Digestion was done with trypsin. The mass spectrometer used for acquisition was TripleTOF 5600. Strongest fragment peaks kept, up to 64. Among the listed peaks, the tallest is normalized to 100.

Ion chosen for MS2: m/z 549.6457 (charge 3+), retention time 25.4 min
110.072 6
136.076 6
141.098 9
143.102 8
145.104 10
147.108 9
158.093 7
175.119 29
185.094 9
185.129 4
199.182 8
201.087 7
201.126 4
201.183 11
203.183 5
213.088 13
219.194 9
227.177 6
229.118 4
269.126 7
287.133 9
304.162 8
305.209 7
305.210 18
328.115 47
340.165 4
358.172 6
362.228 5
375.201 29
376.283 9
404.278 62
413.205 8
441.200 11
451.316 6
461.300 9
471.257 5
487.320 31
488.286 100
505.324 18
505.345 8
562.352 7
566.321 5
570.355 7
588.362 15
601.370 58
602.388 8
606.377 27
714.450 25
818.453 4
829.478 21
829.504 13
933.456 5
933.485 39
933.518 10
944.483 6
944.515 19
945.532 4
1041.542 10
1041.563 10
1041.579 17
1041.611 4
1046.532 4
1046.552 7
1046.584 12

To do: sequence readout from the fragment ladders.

The precursor, m/z 549.6457 with charge state 3+, has neutral mass 1645.915 Da.

y ladder from the C-terminus, baseline water + proton = 19.018:
y1 175.119: +156.101 = R
y2 304.162: +129.043 = E
y3 375.201: +71.039 = A
y4 488.286: +113.085 = L/I
y5 601.370: +113.084 = L/I
y6 714.450: +113.080 = L/I
y7 829.478: +115.028 = D
y8 944.515: +115.037 = D
y9 1041.563: +97.048 = P
Last y -> MH+ (whole peptide): 605.36 = residues left unassigned

Reading from the N-terminal end, the b series starts at a proton (1.007):
b1 404.278: +403.271 = V with the terminal +304.21
b2 505.324: +101.046 = T
b3 606.377: +101.053 = T
b5 818.453: +212.076 = possibly D + P (order not shown)
b6 933.485: +115.032 = D
b7 1046.552: +113.067 = L/I

The peptide comes out as (+304.21)-VTTPDDLILAER, calculated mass 1645.919 Da. Caveat: nothing in these steps tells L from I.

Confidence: high
Marked peaks: 488.286 y4+, 404.278 b1+, 601.370 y5+, 328.115 PDD internal, 933.485 b6+, 487.320 b2-H2O+, 375.201 y3+, 175.119 y1+, 606.377 b3+, 714.450 y6+, 829.478 y7+, 944.515 y8+, 305.210 cleaved tag, 505.324 b2+, 588.362 b3-H2O+, 213.088 PD internal, 441.200 PDDL internal, 1041.563 y9+, 185.094 PD-CO internal, 376.283 a1+, 287.133 y2-NH3+, 199.182 LI-CO internal, 304.162 y2+, 1046.552 b7+, 201.087 AE internal, 158.093 y1-NH3+, 227.177 LI internal, 358.172 y3-NH3+, 471.257 y4-NH3+, 201.126 DL-CO internal, 229.118 DL internal, 818.453 b5+, 185.129 LA internal